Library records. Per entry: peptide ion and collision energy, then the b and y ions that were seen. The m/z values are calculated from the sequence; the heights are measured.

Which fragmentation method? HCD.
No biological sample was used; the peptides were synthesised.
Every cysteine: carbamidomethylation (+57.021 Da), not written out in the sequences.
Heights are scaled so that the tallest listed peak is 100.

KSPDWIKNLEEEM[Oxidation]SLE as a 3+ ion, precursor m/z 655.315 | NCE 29
(148.060,100) y1+
(216.134,14) b2+
(261.145,26) y2+
(348.177,3) y3+
(428.214,10) b4+
(485.261,7) b8++
(495.212,2) y4+
(541.803,10) b9++
(606.325,20) b10++
(614.293,15) b5+
(670.846,21) b11++
(727.377,35) b6+
(735.367,43) b12++
(808.885,33) b13++
(826.380,3) y13++
(852.401,63) b14++
(855.472,4) b7+
(908.943,13) b15++
(969.515,3) b8+
(1082.599,3) b9+
(1211.642,3) b10+

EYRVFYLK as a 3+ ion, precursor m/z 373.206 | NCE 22
(130.602,1) y2++
(147.113,29) y1+
(212.134,6) y3++
(260.197,34) y2+
(285.668,11) y4++
(335.202,1) y5++
(413.253,10) y6++
(423.260,100) y3+
(449.214,1) b3+
(494.784,12) y7++
(548.283,1) b4+
(570.329,41) y4+
(669.397,1) y5+
(695.351,1) b5+
(858.414,1) b6+

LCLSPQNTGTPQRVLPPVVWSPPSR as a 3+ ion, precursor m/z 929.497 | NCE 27
(175.119,1) y1+
(274.122,51) b2+
(365.188,1) y6++
(387.206,15) b3+
(456.257,3) y4+
(474.238,12) b4+
(512.782,1) y9++
(543.289,3) y5+
(561.309,34) y10++
(571.291,1) b5+
(699.349,1) b6+
(727.364,1) b13++
(729.368,5) y6+
(745.436,1) y13++
(776.899,6) b14++
(809.465,1) y14++
(813.392,1) b7+
(828.436,4) y7+
(833.441,5) b15++
(857.991,16) y15++
(881.967,1) b16++
(908.515,3) y16++
(914.440,1) b8+
(927.505,1) y8+
(930.493,13) b17++
(937.026,11) y17++
(987.550,8) y18++
(1024.557,7) y9+
(1029.562,1) b19++
(1044.571,10) y19++
(1072.509,1) b10+
(1108.600,4) y20++
(1121.610,45) y10+
(1122.602,23) b20++
(1157.127,100) y21++
(1200.643,44) y22++
(1234.694,2) y11+
(1257.185,41) y23++
(1333.763,1) y12+
(1337.200,2) y24++
(1552.790,1) b14+
(1665.874,5) b15+

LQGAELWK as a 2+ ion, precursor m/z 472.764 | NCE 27
(147.113,15) y1+
(242.150,31) b2+
(299.171,2) b3+
(333.192,12) y2+
(416.222,7) y7++
(446.276,7) y3+
(575.319,3) y4+
(612.335,2) b6+
(646.356,5) y5+
(703.377,100) y6+
(831.436,17) y7+

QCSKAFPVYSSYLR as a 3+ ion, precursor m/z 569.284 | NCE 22
(175.119,4) y1+
(269.653,1) y4++
(288.203,4) y2+
(289.096,6) b2+
(313.169,6) y5++
(361.668,6) b6++
(376.129,1) b3+
(394.701,34) y6++
(410.195,16) b7++
(451.266,6) y3+
(459.729,44) b8++
(492.761,65) y8++
(504.223,1) b4+
(538.298,35) y4+
(541.260,19) b9++
(566.295,5) y9++
(575.261,2) b5+
(584.776,4) b10++
(625.330,79) y5+
(628.292,1) b11++
(665.861,1) y11++
(709.377,12) y12++
(722.329,15) b6+
(788.394,100) y6+
(789.393,41) y13++
(887.462,11) y7+
(918.450,8) b8+
(984.515,10) y8+
(1081.514,1) b9+

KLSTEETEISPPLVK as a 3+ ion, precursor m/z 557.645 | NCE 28
(147.113,16) y1+
(242.186,3) b2+
(277.189,15) y5++
(320.705,12) y6++
(377.247,4) y7++
(395.203,3) b7++
(456.318,13) y4+
(459.724,8) b8++
(516.266,4) b9++
(553.371,60) y5+
(559.309,14) b5+
(559.782,9) b10++
(640.403,100) y6+
(688.351,21) b6+
(753.487,33) y7+
(762.911,6) b14++
(789.399,18) b7+
(882.529,6) y8+
(918.441,66) b8+
(1031.526,6) b9+

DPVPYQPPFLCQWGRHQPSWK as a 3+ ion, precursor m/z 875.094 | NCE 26
(147.113,2) y1+
(213.087,21) b2+
(312.155,28) b3+
(517.277,9) y4+
(700.330,6) b6+
(913.949,7) y14++
(962.475,81) y15++
(1026.505,9) y16++
(1108.036,6) y17++
(1156.563,100) y18++
(1206.097,2) y19++

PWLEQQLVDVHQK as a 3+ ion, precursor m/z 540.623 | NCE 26
(147.113,23) y1+
(275.171,8) y2+
(284.139,27) b2+
(313.666,6) y5++
(363.201,21) y6++
(397.223,12) b3+
(412.230,16) y3+
(419.743,7) y7++
(483.772,9) y8++
(511.299,21) y4+
(526.266,29) b4+
(547.801,5) y9++
(612.323,12) y10++
(626.326,72) y5+
(654.325,34) b5+
(668.865,35) y11++
(673.349,15) b11++
(725.394,100) y6+
(737.378,9) b12++
(761.904,17) y12++
(782.383,55) b6+
(838.478,29) y7+
(895.467,18) b7+
(966.537,7) y8+

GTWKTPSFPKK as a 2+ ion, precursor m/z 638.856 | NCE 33
(147.113,40) y1+
(159.076,8) b2+
(275.208,13) y2+
(372.261,94) y3+
(466.782,4) y8++
(473.251,7) b4+
(519.329,16) y4+
(559.821,9) y9++
(574.298,29) b5+
(606.361,9) y5+
(610.345,6) y10++
(703.414,100) y6+
(758.383,8) b7+
(804.461,99) y7+
(905.452,15) b8+
(932.556,39) y8+
(1118.636,14) y9+

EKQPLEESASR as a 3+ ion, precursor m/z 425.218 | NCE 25
(167.098,2) y3++
(175.119,8) y1+
(210.614,14) y4++
(242.132,2) b4++
(258.145,3) b2+
(262.151,29) y2+
(275.135,2) y5++
(298.674,1) b5++
(333.188,35) y3+
(339.656,1) y6++
(363.195,1) b6++
(386.203,10) b3+
(396.198,1) y7++
(420.220,100) y4+
(427.716,1) b7++
(444.725,9) y8++
(471.232,1) b8++
(483.256,7) b4+
(508.754,1) y9++
(549.263,94) y5+
(550.267,21) b10++
(572.801,3) y10++
(596.340,5) b5+
(678.305,70) y6+
(725.383,4) b6+
(791.389,2) y7+
(854.425,1) b7+
(888.442,1) y8+
(1016.501,1) y9+

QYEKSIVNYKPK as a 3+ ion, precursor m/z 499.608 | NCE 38
(147.113,19) y1+
(244.166,100) y2+
(268.166,2) y4++
(275.137,1) b4++
(292.129,5) b2+
(325.187,3) y5++
(372.261,22) y3+
(374.721,2) y6++
(421.172,3) b3+
(431.263,1) y7++
(474.779,1) y8++
(535.324,18) y4+
(538.827,2) y9++
(549.267,2) b4+
(627.330,1) b10++
(636.299,3) b5+
(649.367,37) y5+
(684.880,1) y11++
(748.435,16) y6+
(848.451,1) b7+
(861.519,2) y7+
(948.551,5) y8+
(1076.646,1) y9+

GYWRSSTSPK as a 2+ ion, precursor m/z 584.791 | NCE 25
(147.113,9) y1+
(221.092,5) b2+
(244.166,100) y2+
(331.198,14) y3+
(369.172,1) b6++
(432.245,2) y4+
(463.212,3) b8++
(474.749,8) y8++
(511.738,5) b9++
(519.277,2) y5+
(556.280,3) y9++
(563.273,13) b4+
(606.309,9) y6+
(737.337,3) b6+
(762.410,3) y7+
(838.384,14) b7+
(925.416,92) b8+
(948.490,4) y8+

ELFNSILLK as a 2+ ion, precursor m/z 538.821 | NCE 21
(147.113,55) y1+
(243.134,39) b2+
(260.197,38) y2+
(373.281,73) y3+
(390.202,3) b3+
(417.758,50) y7++
(474.300,3) y8++
(486.365,16) y4+
(573.397,54) y5+
(591.277,2) b5+
(687.440,72) y6+
(834.508,100) y7+
(930.529,3) b8+